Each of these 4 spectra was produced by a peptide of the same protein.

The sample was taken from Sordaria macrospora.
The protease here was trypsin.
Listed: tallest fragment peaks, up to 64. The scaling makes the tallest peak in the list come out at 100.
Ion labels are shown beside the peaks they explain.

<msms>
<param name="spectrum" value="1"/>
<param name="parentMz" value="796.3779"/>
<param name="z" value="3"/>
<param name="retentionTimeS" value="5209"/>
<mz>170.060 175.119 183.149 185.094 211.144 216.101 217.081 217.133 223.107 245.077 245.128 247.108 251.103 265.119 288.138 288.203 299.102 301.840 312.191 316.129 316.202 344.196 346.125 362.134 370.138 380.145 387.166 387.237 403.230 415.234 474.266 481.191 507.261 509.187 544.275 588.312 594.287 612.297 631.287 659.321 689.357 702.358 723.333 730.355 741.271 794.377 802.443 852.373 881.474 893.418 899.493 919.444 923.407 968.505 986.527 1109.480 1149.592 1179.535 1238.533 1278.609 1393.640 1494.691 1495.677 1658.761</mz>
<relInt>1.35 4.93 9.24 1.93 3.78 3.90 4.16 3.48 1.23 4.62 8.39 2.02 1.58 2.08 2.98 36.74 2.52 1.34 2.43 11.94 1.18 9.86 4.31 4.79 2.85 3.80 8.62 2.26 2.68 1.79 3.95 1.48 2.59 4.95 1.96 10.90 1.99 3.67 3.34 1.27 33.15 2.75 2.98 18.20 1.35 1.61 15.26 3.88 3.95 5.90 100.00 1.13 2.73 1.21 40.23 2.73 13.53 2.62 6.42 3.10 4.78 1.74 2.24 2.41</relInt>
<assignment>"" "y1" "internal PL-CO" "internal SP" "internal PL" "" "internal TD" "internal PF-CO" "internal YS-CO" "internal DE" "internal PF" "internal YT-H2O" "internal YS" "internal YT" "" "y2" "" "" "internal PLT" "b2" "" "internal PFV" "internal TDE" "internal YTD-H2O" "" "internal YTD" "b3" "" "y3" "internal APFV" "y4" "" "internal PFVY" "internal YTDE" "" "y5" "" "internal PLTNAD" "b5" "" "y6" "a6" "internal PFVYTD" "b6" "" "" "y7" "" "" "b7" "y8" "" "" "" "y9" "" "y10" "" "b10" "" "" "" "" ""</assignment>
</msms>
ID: WEAPFVYTDEYSPLTNADLR
Match confidence: 0.99

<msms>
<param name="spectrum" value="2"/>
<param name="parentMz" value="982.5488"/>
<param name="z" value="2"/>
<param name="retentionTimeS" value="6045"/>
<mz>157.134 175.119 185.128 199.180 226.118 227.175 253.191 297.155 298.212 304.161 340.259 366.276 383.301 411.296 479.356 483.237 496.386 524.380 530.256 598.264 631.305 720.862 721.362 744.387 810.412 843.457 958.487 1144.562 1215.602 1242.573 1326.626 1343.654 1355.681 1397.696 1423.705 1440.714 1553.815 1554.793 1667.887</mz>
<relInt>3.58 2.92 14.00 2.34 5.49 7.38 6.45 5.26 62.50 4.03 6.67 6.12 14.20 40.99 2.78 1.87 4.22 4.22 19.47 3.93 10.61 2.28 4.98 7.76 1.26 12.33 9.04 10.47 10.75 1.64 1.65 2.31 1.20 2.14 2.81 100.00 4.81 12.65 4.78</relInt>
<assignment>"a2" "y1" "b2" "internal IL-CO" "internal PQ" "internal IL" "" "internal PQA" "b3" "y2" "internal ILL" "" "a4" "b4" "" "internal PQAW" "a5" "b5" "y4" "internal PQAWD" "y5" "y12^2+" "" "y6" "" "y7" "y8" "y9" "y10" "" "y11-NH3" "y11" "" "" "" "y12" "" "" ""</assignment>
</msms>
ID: AILLLPQAWDVLTPEER
Match confidence: 0.99

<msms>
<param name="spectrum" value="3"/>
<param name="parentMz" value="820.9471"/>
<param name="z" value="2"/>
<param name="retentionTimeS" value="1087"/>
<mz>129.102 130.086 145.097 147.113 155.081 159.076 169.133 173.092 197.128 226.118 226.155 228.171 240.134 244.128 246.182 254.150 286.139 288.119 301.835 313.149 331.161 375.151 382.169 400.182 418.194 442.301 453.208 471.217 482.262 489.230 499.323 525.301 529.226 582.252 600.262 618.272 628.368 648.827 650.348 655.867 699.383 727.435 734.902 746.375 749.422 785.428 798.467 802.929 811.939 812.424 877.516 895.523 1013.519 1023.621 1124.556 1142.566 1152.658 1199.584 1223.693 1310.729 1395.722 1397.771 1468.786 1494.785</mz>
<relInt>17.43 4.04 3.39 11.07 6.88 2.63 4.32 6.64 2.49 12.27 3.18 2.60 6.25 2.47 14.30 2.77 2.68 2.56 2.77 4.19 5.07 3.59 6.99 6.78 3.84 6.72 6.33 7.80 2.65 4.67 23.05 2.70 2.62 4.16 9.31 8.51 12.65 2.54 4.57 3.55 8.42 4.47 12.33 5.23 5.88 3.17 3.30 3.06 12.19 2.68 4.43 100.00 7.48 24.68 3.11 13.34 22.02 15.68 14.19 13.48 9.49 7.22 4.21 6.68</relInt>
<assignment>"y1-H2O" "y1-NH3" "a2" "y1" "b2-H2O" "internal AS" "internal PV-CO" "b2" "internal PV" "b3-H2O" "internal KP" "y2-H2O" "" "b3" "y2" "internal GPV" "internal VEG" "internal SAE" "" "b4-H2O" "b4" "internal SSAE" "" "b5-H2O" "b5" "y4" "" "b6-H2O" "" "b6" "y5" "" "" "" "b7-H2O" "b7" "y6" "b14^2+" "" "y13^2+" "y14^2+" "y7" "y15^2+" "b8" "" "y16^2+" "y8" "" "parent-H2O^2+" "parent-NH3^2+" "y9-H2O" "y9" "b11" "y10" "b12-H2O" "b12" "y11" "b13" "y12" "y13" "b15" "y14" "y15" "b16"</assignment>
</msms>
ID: ATASSAEKPAVEGPVVK
Match confidence: 0.99

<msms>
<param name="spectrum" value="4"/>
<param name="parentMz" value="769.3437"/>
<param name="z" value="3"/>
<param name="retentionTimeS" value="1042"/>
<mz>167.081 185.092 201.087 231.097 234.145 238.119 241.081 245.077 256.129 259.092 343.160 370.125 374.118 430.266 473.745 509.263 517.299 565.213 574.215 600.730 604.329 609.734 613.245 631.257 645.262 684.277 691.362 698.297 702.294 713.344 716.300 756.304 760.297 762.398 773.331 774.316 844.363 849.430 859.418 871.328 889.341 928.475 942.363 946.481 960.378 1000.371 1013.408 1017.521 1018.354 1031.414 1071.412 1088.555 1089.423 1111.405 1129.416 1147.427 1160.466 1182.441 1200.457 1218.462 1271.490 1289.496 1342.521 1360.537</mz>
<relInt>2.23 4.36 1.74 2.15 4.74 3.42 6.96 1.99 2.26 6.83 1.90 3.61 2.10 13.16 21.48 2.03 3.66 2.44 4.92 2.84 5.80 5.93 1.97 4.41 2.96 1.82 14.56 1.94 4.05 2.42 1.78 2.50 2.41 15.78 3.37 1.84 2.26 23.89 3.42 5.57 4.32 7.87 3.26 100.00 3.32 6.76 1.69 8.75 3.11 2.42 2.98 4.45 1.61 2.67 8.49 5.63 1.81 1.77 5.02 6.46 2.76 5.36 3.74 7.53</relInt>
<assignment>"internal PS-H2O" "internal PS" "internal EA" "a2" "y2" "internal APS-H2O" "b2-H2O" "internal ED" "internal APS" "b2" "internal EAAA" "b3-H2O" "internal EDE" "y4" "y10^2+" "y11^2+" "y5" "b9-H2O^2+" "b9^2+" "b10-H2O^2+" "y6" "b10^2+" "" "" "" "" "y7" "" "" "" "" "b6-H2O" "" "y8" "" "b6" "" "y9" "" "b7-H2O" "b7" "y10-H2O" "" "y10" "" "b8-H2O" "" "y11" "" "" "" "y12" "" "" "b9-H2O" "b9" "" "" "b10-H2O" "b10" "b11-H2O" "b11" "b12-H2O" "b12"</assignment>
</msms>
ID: EEEEKEDEEAAAPSASSSPVSK
Match confidence: 0.99

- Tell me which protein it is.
  Zn(2)-C6 fungal-type domain-containing protein (SMACR_06626, A0A8S8ZQ81).

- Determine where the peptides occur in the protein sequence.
  ATASSAEKPAVEGPVVK (314-330), EEEEKEDEEAAAPSASSSPVSK (390-411), WEAPFVYTDEYSPLTNADLR (602-621), AILLLPQAWDVLTPEER (622-638).

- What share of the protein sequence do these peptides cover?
  Coverage: 76 of 818 residues, 9%.